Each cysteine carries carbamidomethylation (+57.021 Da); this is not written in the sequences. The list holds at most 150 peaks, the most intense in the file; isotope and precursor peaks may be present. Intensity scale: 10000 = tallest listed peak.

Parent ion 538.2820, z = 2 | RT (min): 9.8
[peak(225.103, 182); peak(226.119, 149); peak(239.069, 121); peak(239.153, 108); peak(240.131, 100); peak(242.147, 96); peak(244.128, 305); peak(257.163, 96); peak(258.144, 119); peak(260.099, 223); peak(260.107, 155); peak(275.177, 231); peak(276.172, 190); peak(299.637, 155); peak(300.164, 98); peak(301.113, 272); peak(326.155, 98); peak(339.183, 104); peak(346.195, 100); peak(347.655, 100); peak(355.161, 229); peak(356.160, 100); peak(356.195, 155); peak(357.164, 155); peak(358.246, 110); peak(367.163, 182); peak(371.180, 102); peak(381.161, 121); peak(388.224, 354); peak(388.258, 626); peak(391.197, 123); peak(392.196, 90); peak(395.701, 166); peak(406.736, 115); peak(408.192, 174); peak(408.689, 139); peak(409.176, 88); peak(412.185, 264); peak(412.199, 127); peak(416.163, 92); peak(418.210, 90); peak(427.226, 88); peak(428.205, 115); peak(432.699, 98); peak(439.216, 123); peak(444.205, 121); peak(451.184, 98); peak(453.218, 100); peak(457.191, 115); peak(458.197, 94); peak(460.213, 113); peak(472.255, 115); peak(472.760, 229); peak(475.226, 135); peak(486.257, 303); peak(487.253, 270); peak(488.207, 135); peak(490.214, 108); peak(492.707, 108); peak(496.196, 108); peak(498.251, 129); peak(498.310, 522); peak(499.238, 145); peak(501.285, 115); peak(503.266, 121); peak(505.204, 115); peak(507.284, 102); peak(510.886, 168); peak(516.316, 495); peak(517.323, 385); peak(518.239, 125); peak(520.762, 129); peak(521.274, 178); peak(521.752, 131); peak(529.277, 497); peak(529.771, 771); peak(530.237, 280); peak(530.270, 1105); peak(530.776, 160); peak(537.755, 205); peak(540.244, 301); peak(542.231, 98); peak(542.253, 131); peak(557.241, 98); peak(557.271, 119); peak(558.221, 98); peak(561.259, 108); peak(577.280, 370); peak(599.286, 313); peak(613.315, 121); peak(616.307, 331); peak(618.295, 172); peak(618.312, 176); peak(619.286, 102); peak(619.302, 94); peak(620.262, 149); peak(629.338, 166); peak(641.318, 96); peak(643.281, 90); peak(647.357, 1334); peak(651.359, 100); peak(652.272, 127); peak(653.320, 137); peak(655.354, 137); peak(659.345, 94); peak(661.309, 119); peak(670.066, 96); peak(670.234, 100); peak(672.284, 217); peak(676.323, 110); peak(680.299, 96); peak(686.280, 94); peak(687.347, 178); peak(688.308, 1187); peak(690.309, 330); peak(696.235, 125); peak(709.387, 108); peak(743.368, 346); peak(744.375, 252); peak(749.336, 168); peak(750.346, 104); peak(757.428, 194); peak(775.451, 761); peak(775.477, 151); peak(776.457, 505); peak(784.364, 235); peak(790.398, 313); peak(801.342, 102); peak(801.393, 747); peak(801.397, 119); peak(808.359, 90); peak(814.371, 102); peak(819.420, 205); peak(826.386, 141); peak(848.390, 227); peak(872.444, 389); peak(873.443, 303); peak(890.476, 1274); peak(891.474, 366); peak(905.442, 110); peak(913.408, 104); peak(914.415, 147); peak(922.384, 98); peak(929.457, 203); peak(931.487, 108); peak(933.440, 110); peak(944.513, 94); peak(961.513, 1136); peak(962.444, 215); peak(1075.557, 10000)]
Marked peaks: y2-H2O 257.16 | y2-NH3 258.14 | b3 301.11 | y6(2+) 388.22 | y3 388.26 | b4-NH3 412.19 | y8-H2O(2+) 472.26 | internal KMQI 501.29 | y4 516.32 | prec-H2O(2+) 529.28 | prec-NH3(2+) 529.77 | y5 647.36 | b6 688.31 | y6 775.45 | y6 13C 776.46 | b7-NH3 784.36 | b7 801.39 | y7 890.48 | y7 13C 891.47 | b8 929.46 | y8 961.51 | prec 1075.56
Best hit: NADKMQIQK, almost certain
Modifications: none; Formula: C44H78N14O15S; Theoretical neutral mass: 1074.5492 Da; Bond coverage: 8 of 8; Taxon: Brucella abortus; Neutral mass: 1074.549 Da

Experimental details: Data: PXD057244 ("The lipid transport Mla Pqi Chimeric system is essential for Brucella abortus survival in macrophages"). Source organism: Brucella abortus. The sample: material: cell lysate; extract: Strep-tag affinity pull-down of MpcA (MagStrep XT beads). Digestion enzyme: trypsin. Mass spectrometer: timsTOF Pro.